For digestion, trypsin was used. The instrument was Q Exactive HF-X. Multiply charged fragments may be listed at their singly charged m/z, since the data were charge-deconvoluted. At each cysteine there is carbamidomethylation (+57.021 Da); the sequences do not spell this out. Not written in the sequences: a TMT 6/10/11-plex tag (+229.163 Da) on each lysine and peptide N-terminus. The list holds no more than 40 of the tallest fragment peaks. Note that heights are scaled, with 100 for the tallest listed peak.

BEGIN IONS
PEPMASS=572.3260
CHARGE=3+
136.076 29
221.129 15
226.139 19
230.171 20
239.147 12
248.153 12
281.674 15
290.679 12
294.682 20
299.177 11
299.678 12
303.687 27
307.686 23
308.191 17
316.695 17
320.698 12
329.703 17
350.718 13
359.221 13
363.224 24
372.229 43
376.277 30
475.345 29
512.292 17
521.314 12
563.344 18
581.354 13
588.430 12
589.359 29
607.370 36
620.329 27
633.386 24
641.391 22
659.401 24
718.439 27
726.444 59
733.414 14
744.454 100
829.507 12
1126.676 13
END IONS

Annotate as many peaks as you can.
376.28 (y1), 475.35 (y2), 588.43 (y3), 620.33 (b4), 733.41 (b5), 136.08 (Imm-Y), 230.17 (intact tag)

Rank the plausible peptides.
TGTMLACYLVK - 0.99

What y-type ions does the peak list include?
y1, y2 and y3.

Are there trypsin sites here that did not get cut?
None were missed.